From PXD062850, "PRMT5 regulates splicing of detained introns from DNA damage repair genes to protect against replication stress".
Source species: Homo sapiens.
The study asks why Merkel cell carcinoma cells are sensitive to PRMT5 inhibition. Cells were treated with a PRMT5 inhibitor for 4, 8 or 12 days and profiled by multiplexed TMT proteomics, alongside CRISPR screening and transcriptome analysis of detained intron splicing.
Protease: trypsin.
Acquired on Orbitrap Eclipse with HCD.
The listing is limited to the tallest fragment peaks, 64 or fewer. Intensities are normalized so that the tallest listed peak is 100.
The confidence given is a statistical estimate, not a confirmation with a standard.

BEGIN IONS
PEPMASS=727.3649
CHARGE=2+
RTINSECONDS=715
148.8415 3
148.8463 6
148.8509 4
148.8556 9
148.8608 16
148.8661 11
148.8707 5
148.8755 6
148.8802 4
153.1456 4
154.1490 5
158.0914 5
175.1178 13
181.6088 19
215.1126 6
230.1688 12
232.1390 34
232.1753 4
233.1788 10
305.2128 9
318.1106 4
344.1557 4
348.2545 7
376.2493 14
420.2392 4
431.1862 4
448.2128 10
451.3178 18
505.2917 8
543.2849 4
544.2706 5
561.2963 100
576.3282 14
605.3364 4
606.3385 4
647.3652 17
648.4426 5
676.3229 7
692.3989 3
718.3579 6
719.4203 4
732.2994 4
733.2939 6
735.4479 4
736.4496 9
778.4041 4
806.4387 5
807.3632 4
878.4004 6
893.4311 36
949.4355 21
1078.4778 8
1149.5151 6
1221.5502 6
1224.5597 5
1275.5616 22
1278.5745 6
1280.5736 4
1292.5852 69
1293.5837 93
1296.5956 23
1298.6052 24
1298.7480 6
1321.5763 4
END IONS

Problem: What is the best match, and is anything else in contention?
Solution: [TMTpro]-AEAAMDISEGR, 99%

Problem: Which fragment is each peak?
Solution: 561.2963 y5; 893.4311 b6; 232.1390 y2; 949.4355 y9; 647.3652 b4; 576.3282 b3; 376.2493 b1; 175.1178 y1; 448.2128 y4; 305.2128 tag ion; 505.2917 b2; 1078.4778 y10; 348.2545 a1; 676.3229 y6; 878.4004 y8; 215.1126 y2-NH3; 718.3579 p-H2O++; 158.0914 y1-NH3; 544.2706 y5-NH3; 778.4041 b5; 431.1862 y4-NH3; 318.1106 internal-AMD; 543.2849 y5-H2O; 344.1557 y3-NH3; 807.3632 y7

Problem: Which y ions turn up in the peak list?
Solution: y1, y2, y4, y5, y6, y7, y8, y9 and y10.

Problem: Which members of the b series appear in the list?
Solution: b1, b2, b3, b4, b5 and b6.

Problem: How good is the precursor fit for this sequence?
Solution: We calculate m/z 727.3674, so the error is -3.5 ppm.